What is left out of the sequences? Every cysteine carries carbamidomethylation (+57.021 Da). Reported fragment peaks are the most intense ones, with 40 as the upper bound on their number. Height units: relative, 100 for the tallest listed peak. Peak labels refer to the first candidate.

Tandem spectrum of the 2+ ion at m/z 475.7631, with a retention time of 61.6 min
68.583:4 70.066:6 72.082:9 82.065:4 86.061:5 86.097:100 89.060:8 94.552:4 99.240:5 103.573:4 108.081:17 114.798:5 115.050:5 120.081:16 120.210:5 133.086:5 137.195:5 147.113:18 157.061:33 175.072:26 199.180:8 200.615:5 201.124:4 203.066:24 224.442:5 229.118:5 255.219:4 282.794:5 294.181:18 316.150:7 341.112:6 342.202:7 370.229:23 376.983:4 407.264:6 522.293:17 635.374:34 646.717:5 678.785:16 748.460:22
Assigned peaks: {"147.113": "y1+ +K", "294.181": "y2+ +F", "407.264": "y3+ +L", "522.293": "y4+ +N(deam)", "635.374": "y5+ +L", "748.460": "y6+ +L", "203.066": "b2+ +SD", "316.150": "b3+ +L", "175.072": "a2+", "201.124": "internal-DL-CO", "229.118": "internal-DL", "342.202": "internal-DLL", "86.097": "imm. L/I", "120.081": "imm. F"}
Possible sequences:
- SDLLN(deam)LFK (0.99)
Mods: deamidation on N5
Calculated mass: 949.5120 Da
Mass error: -0.4 ppm
Matched intensity: 60%
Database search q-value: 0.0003
Protein match: Probable 2-phosphosulfolactate phosphatase (comB, P73849)
Taxon: Synechocystis sp.
Stretches of unproven order: S1-D2

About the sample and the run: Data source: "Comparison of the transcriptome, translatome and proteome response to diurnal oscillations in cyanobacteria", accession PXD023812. Sample: Synechocystis sp. PCC 6803 substr. GT-I. Sample details: strain: PCC 6803 substrain GT-I; material: cells; medium: BG-11; setting: turbidostat photobioreactor, artificial day-night light regime, 7% CO2. Digested with trypsin. Fragmentation by HCD; spectra measured on Q Exactive HF.